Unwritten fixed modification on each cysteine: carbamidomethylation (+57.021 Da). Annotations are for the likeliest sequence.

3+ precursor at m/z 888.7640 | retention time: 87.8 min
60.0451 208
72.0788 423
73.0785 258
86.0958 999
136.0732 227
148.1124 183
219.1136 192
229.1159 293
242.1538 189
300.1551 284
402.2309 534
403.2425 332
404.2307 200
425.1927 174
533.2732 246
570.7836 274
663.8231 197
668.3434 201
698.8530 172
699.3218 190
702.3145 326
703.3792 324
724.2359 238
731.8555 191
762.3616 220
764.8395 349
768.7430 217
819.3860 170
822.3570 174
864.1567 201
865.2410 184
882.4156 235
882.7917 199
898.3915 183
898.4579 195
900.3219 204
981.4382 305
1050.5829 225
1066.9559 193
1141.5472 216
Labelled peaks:
60.0451	Imm-S
72.0788	Imm-V
86.0958	Imm-L/I
136.0732	Imm-Y
300.1551	LAD internal
402.2309	y4
533.2732	y5
570.7836	b11++
663.8231	b13++
703.3792	y7
898.4579	b9
981.4382	b19++
1050.5829	y10
Sequences that fit: {"VAHASDAFVELADACGYALAVMPSAK": "fairly high, 90%"}
Molecular formula: C117H182N30O37S2
Theoretical neutral mass: 2663.2724 Da
Precursor mass error: -0.8 ppm
Explained intensity: 43%
Bond coverage: 7 of 25
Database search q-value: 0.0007

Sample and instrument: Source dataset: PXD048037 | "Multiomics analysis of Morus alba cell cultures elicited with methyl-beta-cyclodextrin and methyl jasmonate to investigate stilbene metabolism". Sample organism: Morus alba. Recorded for this sample: material: suspension culture cells; extract: total protein, phenol extraction, tryptic digest. enzyme=trypsin. Precursors were fragmented using CID; instrument: 6550 iFunnel Q-TOF LC/MS.